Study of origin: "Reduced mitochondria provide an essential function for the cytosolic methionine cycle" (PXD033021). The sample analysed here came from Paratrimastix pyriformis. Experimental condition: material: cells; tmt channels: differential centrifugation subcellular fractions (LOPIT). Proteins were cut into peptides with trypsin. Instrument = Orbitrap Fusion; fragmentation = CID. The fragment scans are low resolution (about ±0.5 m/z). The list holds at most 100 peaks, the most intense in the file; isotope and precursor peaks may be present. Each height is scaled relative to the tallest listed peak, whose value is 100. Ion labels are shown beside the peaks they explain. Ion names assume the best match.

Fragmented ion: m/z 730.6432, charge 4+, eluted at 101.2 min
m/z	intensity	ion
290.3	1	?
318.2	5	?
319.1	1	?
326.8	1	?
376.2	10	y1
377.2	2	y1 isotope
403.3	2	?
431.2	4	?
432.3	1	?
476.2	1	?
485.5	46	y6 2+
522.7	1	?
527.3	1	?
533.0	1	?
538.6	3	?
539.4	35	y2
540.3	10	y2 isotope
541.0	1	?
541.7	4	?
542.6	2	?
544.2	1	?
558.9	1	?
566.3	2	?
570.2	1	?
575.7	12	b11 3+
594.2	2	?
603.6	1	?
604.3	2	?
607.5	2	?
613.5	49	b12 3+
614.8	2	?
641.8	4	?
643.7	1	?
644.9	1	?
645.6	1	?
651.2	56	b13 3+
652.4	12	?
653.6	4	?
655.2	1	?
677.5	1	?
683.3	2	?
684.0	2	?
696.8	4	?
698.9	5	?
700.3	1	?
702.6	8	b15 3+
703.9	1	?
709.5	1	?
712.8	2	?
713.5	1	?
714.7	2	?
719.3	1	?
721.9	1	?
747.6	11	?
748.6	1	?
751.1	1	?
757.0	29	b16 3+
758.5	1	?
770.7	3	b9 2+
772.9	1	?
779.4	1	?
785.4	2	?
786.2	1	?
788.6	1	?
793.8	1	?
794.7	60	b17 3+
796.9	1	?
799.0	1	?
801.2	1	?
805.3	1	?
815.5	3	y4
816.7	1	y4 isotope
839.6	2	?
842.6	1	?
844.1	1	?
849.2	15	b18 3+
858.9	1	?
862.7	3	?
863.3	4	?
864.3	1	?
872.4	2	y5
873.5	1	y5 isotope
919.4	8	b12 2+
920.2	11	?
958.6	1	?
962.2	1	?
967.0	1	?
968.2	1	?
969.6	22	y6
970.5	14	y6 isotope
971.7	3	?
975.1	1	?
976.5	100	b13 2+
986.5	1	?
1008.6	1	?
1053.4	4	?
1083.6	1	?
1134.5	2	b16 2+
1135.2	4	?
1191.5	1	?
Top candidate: [TMT6plex]-HSYDGYK[TMT6plex]DDGQILPGYLYK[TMT6plex] (very high)
Molecular formula: C127[13C]12H206N27[15N]3O38 | Cleavages seen: 9 of 18 | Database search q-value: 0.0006 | Protein match: Eukaryotic translation initiation factor 2 alpha kinase (PAPYR_934, A0ABQ8UT59) | Location: 1021-1039 | Protein's organism: Paratrimastix pyriformis | Precursor neutral mass: 2918.544 Da